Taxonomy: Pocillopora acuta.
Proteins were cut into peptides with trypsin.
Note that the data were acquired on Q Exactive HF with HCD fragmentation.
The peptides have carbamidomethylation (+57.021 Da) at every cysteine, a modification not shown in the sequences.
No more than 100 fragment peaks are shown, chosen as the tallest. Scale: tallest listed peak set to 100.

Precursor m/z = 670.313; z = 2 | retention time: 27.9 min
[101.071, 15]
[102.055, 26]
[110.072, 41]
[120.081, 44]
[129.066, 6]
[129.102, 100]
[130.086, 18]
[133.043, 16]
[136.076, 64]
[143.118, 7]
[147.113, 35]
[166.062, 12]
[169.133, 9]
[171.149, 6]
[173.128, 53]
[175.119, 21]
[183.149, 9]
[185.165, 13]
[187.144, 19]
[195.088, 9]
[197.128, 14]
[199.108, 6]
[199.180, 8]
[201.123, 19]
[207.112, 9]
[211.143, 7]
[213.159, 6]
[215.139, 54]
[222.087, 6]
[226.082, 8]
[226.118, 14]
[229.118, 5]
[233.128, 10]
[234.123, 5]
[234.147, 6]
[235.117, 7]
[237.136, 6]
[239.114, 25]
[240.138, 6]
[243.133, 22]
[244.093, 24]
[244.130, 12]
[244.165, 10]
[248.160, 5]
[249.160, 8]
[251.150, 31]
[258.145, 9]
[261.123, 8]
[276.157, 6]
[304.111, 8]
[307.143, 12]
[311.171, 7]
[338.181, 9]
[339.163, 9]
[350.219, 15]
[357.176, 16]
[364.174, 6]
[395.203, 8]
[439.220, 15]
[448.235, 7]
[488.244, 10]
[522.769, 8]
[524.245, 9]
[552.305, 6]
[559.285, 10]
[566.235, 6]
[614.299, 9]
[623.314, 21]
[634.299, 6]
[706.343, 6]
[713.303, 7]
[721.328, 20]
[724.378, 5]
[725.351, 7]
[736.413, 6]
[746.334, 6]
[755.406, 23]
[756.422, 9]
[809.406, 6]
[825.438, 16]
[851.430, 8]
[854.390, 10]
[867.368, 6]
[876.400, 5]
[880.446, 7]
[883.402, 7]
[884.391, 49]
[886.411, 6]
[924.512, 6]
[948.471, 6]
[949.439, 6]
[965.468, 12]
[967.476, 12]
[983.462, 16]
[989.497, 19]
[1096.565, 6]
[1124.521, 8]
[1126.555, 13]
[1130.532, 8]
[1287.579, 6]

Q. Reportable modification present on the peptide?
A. No reportable modification.

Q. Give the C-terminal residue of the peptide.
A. The residue is arginine (R).

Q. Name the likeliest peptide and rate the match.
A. ENLVYSADCLR (confidence 90%)

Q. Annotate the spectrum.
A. 136.076 (immonium Y); 884.391 (y7); 102.055 (a1); 244.093 (b2); 175.119 (y1); 721.328 (y6); 983.462 (y8); 133.043 (immonium C(cam)); 357.176 (b3); 439.220 (b4-NH3); 965.468 (y8-H2O); 339.163 (b3-H2O); 226.082 (b2-H2O); 448.235 (y3); 867.368 (y7-NH3); 634.299 (y5); 706.343 (b6); 1096.565 (y9)
Probable second peptide in the scan: LPYIEYQGETK (2+), giving 147.113 (y1); 211.143 (b2); 248.160 (y2); 725.351 (y6); 854.390 (y7); 967.476 (y8); 1130.532 (y9)